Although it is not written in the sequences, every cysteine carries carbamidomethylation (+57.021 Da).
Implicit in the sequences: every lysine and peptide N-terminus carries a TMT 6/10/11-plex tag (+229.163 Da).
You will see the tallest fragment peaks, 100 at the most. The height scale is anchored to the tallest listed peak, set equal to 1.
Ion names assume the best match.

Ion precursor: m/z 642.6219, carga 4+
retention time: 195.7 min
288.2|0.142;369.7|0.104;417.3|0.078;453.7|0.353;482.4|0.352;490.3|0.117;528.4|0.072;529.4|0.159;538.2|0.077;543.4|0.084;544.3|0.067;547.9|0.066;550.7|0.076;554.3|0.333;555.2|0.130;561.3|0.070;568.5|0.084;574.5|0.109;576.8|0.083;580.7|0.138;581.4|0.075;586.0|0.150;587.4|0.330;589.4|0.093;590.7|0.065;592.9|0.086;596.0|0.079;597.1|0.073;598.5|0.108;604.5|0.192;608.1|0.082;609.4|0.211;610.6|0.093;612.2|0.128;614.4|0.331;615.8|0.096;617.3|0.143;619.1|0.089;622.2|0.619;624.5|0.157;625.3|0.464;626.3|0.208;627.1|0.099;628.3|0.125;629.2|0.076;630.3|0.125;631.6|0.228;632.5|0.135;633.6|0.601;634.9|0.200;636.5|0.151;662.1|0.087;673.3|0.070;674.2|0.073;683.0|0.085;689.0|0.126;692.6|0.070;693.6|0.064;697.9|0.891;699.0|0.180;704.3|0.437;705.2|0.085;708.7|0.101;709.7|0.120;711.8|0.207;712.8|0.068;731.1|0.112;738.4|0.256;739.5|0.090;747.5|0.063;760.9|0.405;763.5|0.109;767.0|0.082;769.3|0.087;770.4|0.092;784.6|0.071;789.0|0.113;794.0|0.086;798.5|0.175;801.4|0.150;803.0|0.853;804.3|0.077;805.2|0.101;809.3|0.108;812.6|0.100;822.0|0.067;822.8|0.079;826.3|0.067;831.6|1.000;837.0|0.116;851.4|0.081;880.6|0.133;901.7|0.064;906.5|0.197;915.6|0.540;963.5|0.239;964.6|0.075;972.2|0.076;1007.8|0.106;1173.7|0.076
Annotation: 288.2 y2 | 369.7 y6++ | 417.3 y3 | 453.7 y8++ | 482.4 y9++ | 490.3 b2 | 554.3 y4 | 555.2 y4 13C | 561.3 a3 | 587.4 y11++ | 589.4 b3 | 622.2 y15+++ | 625.3 y5 | 626.3 y5 13C | 633.6 b7++ | 697.9 b8++ | 704.3 b4 | 705.2 b4 13C | 738.4 y6 | 739.5 y6 13C | 760.9 b17+++ | 794.0 b10-H2O++ | 803.0 b10++ | 809.3 y7 | 831.6 b11++ | 851.4 b5 | 906.5 y8 | 915.6 b13++ | 963.5 y9 | 964.6 y9 13C | 972.2 b14++ | 1007.8 b15++ | 1173.7 y11
Top hit: FLVDFGKEPLGPALAHELR
How sure: 0.99
Alternative assignments: nothing close
Modifications: only the fixed ones
Molecular formula: C115[13C]8H193N27[15N]2O30
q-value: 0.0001
Organism: Rattus norvegicus
Neutral mass: 2566.458 Da
Residues whose order the peaks leave open: F1-L2, G6-K7, P9-L10, L18-R19

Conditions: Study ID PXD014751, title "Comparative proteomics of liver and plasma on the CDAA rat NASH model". Species: Rattus norvegicus. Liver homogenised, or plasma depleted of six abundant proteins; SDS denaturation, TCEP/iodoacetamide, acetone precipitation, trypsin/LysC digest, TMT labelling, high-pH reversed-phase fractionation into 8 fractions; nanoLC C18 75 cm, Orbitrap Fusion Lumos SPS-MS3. Sample details: strain: Han Wistar (RjHan:WI); time: 12 weeks on diet; diet: CDAA and CSAA animals mixed in one TMT plex. Peptides were generated by digestion with trypsin. These are CID spectra acquired on Orbitrap Fusion Lumos. Fragment masses are of low resolution, good to about 0.5 m/z.